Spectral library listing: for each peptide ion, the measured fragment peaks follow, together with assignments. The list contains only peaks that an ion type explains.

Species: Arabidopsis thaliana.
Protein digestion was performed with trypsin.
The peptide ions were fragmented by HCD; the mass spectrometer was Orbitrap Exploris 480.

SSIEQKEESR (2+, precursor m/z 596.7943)
147.076=0.17 = a2, 175.071=0.30 = b2, 175.119=0.61 = y1,
262.152=0.35 = y2, 270.144=0.48 = b3-H2O, 379.696=0.20 = y6-H2O 2+,
391.197=0.29 = y3, 444.216=0.36 = y7-H2O 2+, 453.221=0.27 = y7 2+,
509.761=0.20 = y8 2+, 520.234=0.48 = y4, 553.282=0.27 = y9 2+,
587.792=0.22 = prec-H2O 2+, 648.331=0.85 = y5, 759.360=0.24 = y6-NH3,
776.386=0.76 = y6, 887.436=0.26 = y7-H2O, 905.434=1.00 = y7,
1018.508=0.36 = y8
Posterior probability: 99%

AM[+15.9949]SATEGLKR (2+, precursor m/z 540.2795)
155.081=0.18 = b2-CH4SO, 159.076=0.04 = int SA, 175.119=0.28 = y1,
219.079=0.29 = b2, 235.075=0.04 = int M[+15.9949]S, 242.114=0.08 = b3-CH4SO,
288.099=0.07 = b3-H2O, 303.212=0.05 = y2, 306.114=0.12 = b3,
422.237=0.13 = y8-H2O 2+, 431.240=0.07 = y8 2+, 473.320=0.17 = y4,
495.756=0.06 = y9-H2O 2+, 504.758=0.06 = y9 2+, 508.280=0.23 = prec-CH4SO 2+,
531.277=0.08 = prec-H2O 2+, 602.361=0.16 = y5, 703.412=0.36 = y6,
774.446=0.26 = y7, 843.463=0.10 = y8-H2O, 861.477=1.00 = y8
Posterior probability: 99%